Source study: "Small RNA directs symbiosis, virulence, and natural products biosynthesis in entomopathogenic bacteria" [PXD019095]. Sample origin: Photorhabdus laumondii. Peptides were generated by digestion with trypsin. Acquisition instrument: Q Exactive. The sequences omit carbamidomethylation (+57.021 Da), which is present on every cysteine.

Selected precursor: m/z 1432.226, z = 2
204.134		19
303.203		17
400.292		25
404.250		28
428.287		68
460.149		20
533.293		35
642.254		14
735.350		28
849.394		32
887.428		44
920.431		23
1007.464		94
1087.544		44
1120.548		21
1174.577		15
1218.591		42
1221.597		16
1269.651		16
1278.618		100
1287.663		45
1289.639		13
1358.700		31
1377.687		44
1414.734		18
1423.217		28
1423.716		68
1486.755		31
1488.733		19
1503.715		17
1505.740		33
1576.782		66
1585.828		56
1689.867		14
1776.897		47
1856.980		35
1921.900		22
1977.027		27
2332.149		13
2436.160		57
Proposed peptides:
1. KLSVPCSDSISIAQVGTISANSDETVGK (very high)
Modified residues: only the fixed ones; Molecular formula: C119H203N33O46S; Cleavages seen: 18 of 27; From protein: Chaperonin GroEL (groEL, Q7MAZ7); Location: 133-160; Stretches of unproven order: K1-V4, P5-D8, S9-I10, S22-D23, G27-K28
Matched peaks:
204.134	y2
303.203	y3
400.292	a4
404.250	y4
428.287	b4
460.149	int PCSD
533.293	y5
735.350	y7
849.394	y8
887.428	b8
920.431	y9
1007.464	y10
1087.544	b10
1120.548	y11
1174.577	b11
1218.591	y24^2
1221.597	y12
1269.651	b12-H2O
1278.618	y13
1287.663	b12
1358.700	b13
1377.687	y14
1423.217	precursor-H2O^2
1423.716	precursor-NH3^2
1486.755	b14
1505.740	y15
1576.782	y16
1585.828	b15
1689.867	y17
1776.897	y18
1856.980	b18
1977.027	y20
2436.160	y24